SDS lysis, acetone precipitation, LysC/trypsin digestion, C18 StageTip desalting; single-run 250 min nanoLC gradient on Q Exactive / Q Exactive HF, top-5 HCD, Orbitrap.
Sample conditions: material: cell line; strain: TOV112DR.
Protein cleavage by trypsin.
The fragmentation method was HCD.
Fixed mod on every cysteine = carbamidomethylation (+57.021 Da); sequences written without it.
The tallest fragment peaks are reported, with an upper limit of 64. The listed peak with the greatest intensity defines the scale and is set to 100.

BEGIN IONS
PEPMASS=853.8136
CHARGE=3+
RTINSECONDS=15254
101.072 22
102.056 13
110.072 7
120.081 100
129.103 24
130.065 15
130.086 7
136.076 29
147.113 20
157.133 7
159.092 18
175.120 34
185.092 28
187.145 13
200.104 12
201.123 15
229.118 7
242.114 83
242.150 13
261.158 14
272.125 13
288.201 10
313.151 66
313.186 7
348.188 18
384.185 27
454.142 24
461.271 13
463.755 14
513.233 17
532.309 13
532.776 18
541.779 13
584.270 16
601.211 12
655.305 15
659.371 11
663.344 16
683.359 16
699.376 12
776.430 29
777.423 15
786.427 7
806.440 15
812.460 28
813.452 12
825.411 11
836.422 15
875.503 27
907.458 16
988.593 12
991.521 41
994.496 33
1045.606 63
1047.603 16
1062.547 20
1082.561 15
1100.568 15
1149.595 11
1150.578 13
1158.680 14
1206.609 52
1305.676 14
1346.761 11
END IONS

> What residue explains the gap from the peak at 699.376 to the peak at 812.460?
The separation is 113.084, consistent with leucine or isoleucine (L/I) at residue mass 113.084.

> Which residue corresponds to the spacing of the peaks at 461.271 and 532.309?
A residue mass of 71.037, that of alanine (A), matches the observed gap of 71.038.

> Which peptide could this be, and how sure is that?
LRETQAINSSLSTLGLVIMALSNK
Assignment confidence: 99%
Not ruled out: n/a

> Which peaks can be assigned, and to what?
immonium Q 101.072
immonium E 102.056
y1-18 129.103
y1-17 130.086
y1 147.113
y2 261.158
internal QAI 313.186
y3 348.188
y4 461.271
b8^2 463.755
y5 532.309
b10-18^2 541.779
y6 663.344
b6 699.376
y7 776.430
b15-18^2 777.423
b15^2 786.427
b7 812.460
y8 875.503
y9 988.593
y10 1045.606
b10-18 1082.561
b10 1100.568
y11 1158.680
y13 1346.761

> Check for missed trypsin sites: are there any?
1, C-terminal to R2.

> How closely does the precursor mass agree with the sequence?
The m/z calculates to 853.8107, so the error is +3.4 ppm.

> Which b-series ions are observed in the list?
b6, b7, b8, b10 and b15.